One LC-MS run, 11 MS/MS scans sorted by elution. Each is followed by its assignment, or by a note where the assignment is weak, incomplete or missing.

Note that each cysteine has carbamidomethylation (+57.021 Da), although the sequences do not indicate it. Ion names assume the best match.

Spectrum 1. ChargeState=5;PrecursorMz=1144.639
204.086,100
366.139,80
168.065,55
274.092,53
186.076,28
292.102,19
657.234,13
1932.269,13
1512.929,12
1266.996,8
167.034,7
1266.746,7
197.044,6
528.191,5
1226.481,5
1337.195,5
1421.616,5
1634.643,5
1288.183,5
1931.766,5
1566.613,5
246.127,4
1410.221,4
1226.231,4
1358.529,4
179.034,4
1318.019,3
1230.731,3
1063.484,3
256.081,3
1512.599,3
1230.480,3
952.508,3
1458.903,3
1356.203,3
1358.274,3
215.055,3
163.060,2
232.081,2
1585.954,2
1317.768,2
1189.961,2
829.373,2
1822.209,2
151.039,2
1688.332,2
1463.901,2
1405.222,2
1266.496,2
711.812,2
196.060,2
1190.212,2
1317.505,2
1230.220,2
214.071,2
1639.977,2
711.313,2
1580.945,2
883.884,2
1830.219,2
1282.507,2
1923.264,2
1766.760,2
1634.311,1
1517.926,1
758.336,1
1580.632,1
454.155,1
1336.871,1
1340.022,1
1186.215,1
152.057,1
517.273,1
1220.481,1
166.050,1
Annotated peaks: no ion series assigned
ID: no confident match

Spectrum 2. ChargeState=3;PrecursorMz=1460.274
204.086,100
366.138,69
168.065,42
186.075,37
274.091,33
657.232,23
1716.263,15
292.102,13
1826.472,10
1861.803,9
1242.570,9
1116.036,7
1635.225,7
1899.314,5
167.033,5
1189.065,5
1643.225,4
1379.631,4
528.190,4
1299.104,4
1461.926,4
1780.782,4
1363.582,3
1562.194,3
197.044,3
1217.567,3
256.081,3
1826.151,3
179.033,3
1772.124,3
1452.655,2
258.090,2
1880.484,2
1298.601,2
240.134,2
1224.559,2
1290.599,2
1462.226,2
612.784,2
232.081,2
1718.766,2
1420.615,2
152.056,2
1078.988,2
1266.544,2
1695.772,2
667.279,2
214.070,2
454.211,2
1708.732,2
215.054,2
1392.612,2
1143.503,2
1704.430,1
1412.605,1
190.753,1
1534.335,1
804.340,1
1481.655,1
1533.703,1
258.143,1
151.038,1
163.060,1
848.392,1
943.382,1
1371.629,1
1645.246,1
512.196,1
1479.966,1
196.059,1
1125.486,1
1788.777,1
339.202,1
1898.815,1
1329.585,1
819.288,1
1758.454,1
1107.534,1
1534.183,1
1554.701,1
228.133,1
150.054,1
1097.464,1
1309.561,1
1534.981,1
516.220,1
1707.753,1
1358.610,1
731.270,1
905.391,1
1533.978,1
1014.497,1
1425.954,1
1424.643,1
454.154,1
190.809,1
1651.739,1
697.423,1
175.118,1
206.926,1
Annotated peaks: 175.118 [y1 +R]; 667.279 [y6]; 804.340 [y7 +H]; 905.391 [y8 +T]; 258.143 [b3 +VAS]; 697.423 [b7]; 240.134 [b3-H2O]; 339.202 [b4-H2O]; 168.065 [HexNAc-2H2O oxonium]; 186.075 [HexNAc-H2O oxonium]; 204.086 [HexNAc oxonium]; 274.091 [NeuAc-H2O oxonium]; 292.102 [NeuAc oxonium]; 366.138 [HexHexNAc oxonium]; 512.196 [HexHexNAcFuc oxonium]; 528.190 [Hex2HexNAc oxonium]; 657.232 [HexHexNAcNeuAc oxonium]; 1014.497 [Y0^2]; 1116.036 [Y1^2]; 1189.065 [Y1+Fuc^2]; 1217.567 [Y2^2]; 1290.599 [Y2+Fuc^2]; 1298.601 [Y3^2]; 1379.631 [Y4^2]; 228.133 [int. IN]; 1299.104 [Y3^2 M+1]
ID: VASVININPN[+2350.8304]TTHSTGSCR
ID confidence: 90%
Next best: nothing close
Modifications: an N-glycan of composition HexNAc4Hex5Fuc1NeuAc2 on N10
Explained intensity: 68%
Bond coverage: 6 of 18
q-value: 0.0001

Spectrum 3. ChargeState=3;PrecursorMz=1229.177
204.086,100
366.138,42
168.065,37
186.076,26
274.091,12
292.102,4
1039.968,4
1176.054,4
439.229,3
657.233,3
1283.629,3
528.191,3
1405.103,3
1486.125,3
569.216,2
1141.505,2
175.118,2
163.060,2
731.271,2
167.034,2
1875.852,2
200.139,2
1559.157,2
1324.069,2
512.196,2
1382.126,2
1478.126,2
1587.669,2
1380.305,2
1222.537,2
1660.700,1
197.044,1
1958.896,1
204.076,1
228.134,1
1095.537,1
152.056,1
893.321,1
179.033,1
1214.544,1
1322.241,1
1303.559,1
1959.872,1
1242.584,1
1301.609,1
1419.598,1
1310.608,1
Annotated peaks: 175.118 [y1 +R]; 439.229 [y3 +TY]; 228.134 [b2 +NI]; 1419.598 [b12-H2O]; 200.139 [a2]; 168.065 [HexNAc-2H2O oxonium]; 186.076 [HexNAc-H2O oxonium]; 204.086 [HexNAc oxonium]; 366.138 [HexHexNAc oxonium]; 512.196 [HexHexNAcFuc oxonium]; 528.191 [Hex2HexNAc oxonium]; 1039.968 [Y1^2]; 1141.505 [Y2^2]; 1214.544 [Y2+Fuc^2]; 1222.537 [Y3^2]; 1303.559 [Y4^2]; 1875.852 [Y0]
ID: NIETFTCDTQNITYR carrying about 1810 Da of N-glycan of unsettled composition
ID confidence: 90%
Next best: nothing close

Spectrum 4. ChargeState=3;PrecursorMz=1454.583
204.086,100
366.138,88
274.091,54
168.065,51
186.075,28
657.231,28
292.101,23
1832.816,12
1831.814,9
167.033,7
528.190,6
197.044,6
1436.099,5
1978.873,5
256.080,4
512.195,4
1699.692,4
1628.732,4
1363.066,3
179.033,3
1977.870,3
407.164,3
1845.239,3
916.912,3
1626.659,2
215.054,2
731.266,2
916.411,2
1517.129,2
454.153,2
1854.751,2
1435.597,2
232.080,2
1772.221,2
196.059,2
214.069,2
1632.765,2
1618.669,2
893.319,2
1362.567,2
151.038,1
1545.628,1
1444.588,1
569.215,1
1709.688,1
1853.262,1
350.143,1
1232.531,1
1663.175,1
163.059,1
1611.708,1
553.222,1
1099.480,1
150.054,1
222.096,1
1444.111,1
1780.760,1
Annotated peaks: no ion series assigned
ID: no peptide assigned

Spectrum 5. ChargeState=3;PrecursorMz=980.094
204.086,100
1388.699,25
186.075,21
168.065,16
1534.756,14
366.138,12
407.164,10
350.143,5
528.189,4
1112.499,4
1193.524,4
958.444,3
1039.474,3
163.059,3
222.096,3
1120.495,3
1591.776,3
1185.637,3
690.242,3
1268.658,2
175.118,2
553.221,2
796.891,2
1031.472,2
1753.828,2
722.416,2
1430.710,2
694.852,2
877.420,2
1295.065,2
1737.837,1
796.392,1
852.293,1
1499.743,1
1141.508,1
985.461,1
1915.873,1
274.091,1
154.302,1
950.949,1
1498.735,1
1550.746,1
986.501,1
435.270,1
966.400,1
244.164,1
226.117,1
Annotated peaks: 175.118 [y1 +R]; 435.270 [y3 +LF]; 722.416 [y6 +TSV]; 168.065 [HexNAc-2H2O oxonium]; 186.075 [HexNAc-H2O oxonium]; 204.086 [HexNAc oxonium]; 366.138 [HexHexNAc oxonium]; 528.189 [Hex2HexNAc oxonium]; 694.852 [Y1^2]; 796.392 [Y2^2]; 877.420 [Y3^2]; 958.444 [Y4^2]; 1039.474 [Y5^2]; 1185.637 [Y0]; 1388.699 [Y1]; 1534.756 [Y1+Fuc]; 1591.776 [Y2]; 1737.837 [Y2+Fuc]; 1753.828 [Y3]; 1915.873 [Y4]; 796.891 [Y2^2 M+1]
ID: SYNVTSVLFR with an N-glycan of about 1753 Da, composition not settled
ID confidence: 90%
Next best: nothing close

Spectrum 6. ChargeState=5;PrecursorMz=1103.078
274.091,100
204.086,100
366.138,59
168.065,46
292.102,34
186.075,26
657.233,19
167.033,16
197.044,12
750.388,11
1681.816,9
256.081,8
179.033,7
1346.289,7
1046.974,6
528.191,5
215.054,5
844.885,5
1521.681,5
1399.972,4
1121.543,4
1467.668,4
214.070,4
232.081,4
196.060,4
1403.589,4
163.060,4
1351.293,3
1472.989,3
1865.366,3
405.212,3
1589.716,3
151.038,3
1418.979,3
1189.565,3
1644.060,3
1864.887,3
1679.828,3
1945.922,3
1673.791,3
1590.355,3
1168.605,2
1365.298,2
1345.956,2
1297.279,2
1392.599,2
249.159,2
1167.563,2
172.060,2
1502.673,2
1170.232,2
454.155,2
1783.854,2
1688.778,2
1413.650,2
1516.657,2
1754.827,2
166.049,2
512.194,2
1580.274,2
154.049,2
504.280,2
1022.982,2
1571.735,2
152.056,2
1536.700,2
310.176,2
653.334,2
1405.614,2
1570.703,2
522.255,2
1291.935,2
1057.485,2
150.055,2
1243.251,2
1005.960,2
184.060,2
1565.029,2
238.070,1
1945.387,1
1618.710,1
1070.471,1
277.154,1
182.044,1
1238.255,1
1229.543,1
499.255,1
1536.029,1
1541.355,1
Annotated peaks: 653.334 [y6]; 750.388 [y7 +P]; 1057.485 [y9 +FC]; 1403.589 [y13]; 1502.673 [y14 +V]; 1688.778 [y16 +SV]; 844.885 [y16^2]; 277.154 [b2 +YI]; 405.212 [b3 +Q]; 504.280 [b4 +V]; 249.159 [a2]; 168.065 [HexNAc-2H2O oxonium]; 186.075 [HexNAc-H2O oxonium]; 204.086 [HexNAc oxonium]; 274.091 [NeuAc-H2O oxonium]; 292.102 [NeuAc oxonium]; 366.138 [HexHexNAc oxonium]; 512.194 [HexHexNAcFuc oxonium]; 528.191 [Hex2HexNAc oxonium]; 657.233 [HexHexNAcNeuAc oxonium]; 1121.543 [Y1^3]; 1170.232 [Y1+Fuc^3]; 1243.251 [Y3^3]; 1351.293 [Y5^3]; 1580.274 [Y0^2]; 1681.816 [Y1^2]; 1754.827 [Y1+Fuc^2]; 1945.387 [Y4^2]
ID: YIQVVYLHNNN[+2350.8304]ISVVGSSDFCPPGHNTK at M+1
ID confidence: 90%
Next best: nothing close
Modifications: an N-glycan of composition HexNAc4Hex5Fuc1NeuAc2 on N11
Explained intensity: 71%
Bond coverage: 9 of 27
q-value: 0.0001

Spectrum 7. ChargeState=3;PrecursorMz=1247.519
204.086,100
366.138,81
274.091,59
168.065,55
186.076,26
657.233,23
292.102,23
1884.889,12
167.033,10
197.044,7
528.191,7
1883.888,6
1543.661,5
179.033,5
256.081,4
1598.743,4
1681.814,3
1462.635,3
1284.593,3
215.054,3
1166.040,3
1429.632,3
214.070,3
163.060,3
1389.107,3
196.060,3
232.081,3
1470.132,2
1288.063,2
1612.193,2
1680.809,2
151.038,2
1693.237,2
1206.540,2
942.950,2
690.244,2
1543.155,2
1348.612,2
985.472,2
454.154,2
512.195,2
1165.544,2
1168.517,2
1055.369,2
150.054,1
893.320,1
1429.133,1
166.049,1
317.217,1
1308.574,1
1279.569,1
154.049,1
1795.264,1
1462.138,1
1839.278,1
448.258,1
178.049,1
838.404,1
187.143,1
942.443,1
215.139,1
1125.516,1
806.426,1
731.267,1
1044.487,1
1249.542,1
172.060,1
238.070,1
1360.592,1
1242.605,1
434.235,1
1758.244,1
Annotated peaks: 317.217 [y3 +GIK]; 448.258 [y4 +M]; 806.426 [y7 +NML]; 1168.517 [y10 +SCD]; 215.139 [b2 +TL]; 187.143 [a2]; 168.065 [HexNAc-2H2O oxonium]; 186.076 [HexNAc-H2O oxonium]; 204.086 [HexNAc oxonium]; 274.091 [NeuAc-H2O oxonium]; 292.102 [NeuAc oxonium]; 366.138 [HexHexNAc oxonium]; 512.195 [HexHexNAcFuc oxonium]; 528.191 [Hex2HexNAc oxonium]; 657.233 [HexHexNAcNeuAc oxonium]; 942.443 [Y1^2]; 1680.809 [Y0]; 1883.888 [Y1]; 942.950 [Y1^2 M+1]; 1681.814 [Y0 M+1]; 1884.889 [Y1 M+1]
ID: TLLN[+2059.7349]ASCDNMLMGIK
ID confidence: 90%
Next best: nothing close
Modifications: an N-glycan of composition HexNAc4Hex5Fuc1NeuAc1 on N4
Explained intensity: 78%
Bond coverage: 5 of 14
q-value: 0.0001

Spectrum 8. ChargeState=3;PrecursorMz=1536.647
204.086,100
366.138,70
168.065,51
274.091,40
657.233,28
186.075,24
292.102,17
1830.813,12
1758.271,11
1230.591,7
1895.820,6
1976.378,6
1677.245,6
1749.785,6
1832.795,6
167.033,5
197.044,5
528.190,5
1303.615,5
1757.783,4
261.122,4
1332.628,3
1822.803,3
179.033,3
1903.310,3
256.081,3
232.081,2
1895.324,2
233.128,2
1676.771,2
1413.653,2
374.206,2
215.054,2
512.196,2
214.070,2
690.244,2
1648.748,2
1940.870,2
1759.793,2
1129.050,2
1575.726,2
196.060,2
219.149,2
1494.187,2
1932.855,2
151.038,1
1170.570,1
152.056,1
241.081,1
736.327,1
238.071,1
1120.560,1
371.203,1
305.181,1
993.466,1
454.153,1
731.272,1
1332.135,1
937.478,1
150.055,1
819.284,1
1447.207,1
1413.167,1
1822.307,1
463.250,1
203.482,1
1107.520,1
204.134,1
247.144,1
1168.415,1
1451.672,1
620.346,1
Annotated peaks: 371.203 [y3 +HSK]; 736.327 [y6 +SYD]; 993.466 [y9 +GSL]; 1107.520 [y10 +N]; 1451.672 [y13 +MVN]; 247.144 [b2 +VF]; 620.346 [b5 +PYI]; 937.478 [b8 +SVM]; 1303.615 [y12-NH3]; 219.149 [a2]; 168.065 [HexNAc-2H2O oxonium]; 186.075 [HexNAc-H2O oxonium]; 204.086 [HexNAc oxonium]; 274.091 [NeuAc-H2O oxonium]; 292.102 [NeuAc oxonium]; 366.138 [HexHexNAc oxonium]; 512.196 [HexHexNAcFuc oxonium]; 528.190 [Hex2HexNAc oxonium]; 657.233 [HexHexNAcNeuAc oxonium]; 1129.050 [Y0^2]; 1230.591 [Y1^2]; 1332.135 [Y2^2]; 1413.167 [Y3^2]; 1494.187 [Y4^2]; 233.128 [int. PY-CO]; 261.122 [int. PY]; 374.206 [int. PYI]; 1332.628 [Y2^2 M+1]
ID: VFPYISVMVNN[+2350.8304]GSLSYDHSK
ID confidence: 90%
Next best: nothing close
Modifications: an N-glycan of composition HexNAc4Hex5Fuc1NeuAc2 on N11
Explained intensity: 75%
Bond coverage: 8 of 19
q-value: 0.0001

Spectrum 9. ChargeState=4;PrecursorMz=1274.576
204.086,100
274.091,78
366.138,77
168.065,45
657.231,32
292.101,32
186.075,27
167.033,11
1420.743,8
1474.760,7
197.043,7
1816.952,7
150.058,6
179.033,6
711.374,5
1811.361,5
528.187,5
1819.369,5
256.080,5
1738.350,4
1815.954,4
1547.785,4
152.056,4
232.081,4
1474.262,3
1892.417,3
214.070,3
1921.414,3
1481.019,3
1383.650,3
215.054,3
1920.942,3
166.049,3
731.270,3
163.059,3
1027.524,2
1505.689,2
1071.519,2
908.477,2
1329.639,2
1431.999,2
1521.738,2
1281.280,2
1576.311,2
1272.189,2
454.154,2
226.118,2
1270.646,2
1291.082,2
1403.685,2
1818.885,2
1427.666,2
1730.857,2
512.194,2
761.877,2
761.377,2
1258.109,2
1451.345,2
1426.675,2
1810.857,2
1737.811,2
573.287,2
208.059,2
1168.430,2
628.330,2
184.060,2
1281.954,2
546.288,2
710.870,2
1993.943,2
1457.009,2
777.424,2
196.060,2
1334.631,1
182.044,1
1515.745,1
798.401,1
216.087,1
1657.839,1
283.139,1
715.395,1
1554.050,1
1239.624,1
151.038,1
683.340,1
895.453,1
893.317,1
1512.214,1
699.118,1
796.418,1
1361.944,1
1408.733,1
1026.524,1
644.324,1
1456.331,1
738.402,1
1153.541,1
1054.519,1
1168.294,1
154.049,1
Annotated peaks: 546.288 [y5]; 683.340 [y6 +H]; 796.418 [y7 +L]; 1026.524 [y9 +TE]; 1420.743 [y13]; 710.870 [y13^2]; 1815.954 [y17]; 908.477 [y17^2]; 628.330 [b6]; 711.374 [b7-H2O]; 798.401 [b8-H2O]; 168.065 [HexNAc-2H2O oxonium]; 186.075 [HexNAc-H2O oxonium]; 204.086 [HexNAc oxonium]; 274.091 [NeuAc-H2O oxonium]; 292.101 [NeuAc oxonium]; 366.138 [HexHexNAc oxonium]; 512.194 [HexHexNAcFuc oxonium]; 528.187 [Hex2HexNAc oxonium]; 657.231 [HexHexNAcNeuAc oxonium]; 1474.262 [Y1^2]; 1818.885 [Y5^2]; 226.118 [int. PQ]; 283.139 [int. PQG]; 1474.760 [Y1^2 M+1]; 1816.952 [y17 M+1]
ID: IADTN[+2350.8304]ITSIPQGLPPSLTELHLDGNK
ID confidence: 90%
Next best: nothing close
Modifications: an N-glycan of composition HexNAc4Hex5Fuc1NeuAc2 on N5
Explained intensity: 72%
Bond coverage: 7 of 25
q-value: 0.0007

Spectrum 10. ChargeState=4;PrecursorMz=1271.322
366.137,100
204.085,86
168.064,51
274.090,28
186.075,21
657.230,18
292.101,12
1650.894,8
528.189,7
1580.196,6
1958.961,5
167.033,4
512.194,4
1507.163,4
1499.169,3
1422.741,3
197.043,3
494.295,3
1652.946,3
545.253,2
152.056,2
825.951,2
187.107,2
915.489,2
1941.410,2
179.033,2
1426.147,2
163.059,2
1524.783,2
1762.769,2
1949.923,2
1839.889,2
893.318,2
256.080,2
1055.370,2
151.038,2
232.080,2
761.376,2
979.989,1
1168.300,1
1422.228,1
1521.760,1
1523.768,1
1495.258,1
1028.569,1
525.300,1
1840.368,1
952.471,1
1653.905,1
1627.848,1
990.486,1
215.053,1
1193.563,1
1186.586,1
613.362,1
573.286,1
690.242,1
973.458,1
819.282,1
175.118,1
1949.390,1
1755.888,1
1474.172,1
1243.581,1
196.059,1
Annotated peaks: 175.118 [y1 +R]; 613.362 [y5]; 915.489 [y8 +TNS]; 1028.569 [y9 +L]; 1650.894 [y15]; 825.951 [y15^2]; 990.486 [b9]; 973.458 [b9-NH3]; 168.064 [HexNAc-2H2O oxonium]; 186.075 [HexNAc-H2O oxonium]; 204.085 [HexNAc oxonium]; 366.137 [HexHexNAc oxonium]; 512.194 [HexHexNAcFuc oxonium]; 528.189 [Hex2HexNAc oxonium]; 1422.228 [Y1^2]; 1495.258 [Y1+Fuc^2]; 1523.768 [Y2^2]; 525.300 [int. PITNV]; 1422.741 [Y1^2 M+1]
ID: SNYTPITNVPPEVTVLTNSPVELR plus an N-glycan near 2442 Da; its composition is open
ID confidence: 90%
Next best: nothing close

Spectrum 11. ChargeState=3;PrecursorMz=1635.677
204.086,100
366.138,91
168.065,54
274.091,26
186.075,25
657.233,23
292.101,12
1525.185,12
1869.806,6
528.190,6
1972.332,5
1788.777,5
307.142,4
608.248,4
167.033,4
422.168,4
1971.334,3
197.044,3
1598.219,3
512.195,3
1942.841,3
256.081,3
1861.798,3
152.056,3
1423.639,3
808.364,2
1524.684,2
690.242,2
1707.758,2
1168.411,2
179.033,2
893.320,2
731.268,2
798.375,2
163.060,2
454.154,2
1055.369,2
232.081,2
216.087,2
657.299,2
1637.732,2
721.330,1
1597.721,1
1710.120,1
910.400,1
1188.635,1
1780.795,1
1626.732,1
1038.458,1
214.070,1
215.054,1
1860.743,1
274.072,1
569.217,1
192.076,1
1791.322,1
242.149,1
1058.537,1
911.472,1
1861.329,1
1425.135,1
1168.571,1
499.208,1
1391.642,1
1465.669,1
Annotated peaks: 307.142 [y2 +CK]; 422.168 [y3 +D]; 608.248 [y4 +W]; 721.330 [y5 +L]; 808.364 [y6 +S]; 1038.458 [y8 +ET]; 242.149 [b2 +IQ]; 1188.635 [b10]; 798.375 [b7-NH3]; 168.065 [HexNAc-2H2O oxonium]; 186.075 [HexNAc-H2O oxonium]; 204.086 [HexNAc oxonium]; 274.091 [NeuAc-H2O oxonium]; 292.101 [NeuAc oxonium]; 366.138 [HexHexNAc oxonium]; 512.195 [HexHexNAcFuc oxonium]; 528.190 [Hex2HexNAc oxonium]; 657.233 [HexHexNAcNeuAc oxonium]; 1524.684 [Y1^2]; 1597.721 [Y1+Fuc^2]; 1598.219 [Y1+Fuc^2 M+1]
ID: IQATNTWLFLSSCNGN[+2059.7349]ETSLWDCK
ID confidence: 90%
Next best: nothing close
Modifications: an N-glycan of composition HexNAc4Hex5Fuc1NeuAc1 on N16
Explained intensity: 79%
Bond coverage: 8 of 23
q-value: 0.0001

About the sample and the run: The protein sample was treated with trypsin for digestion. The spectra were recorded with HCD fragmentation.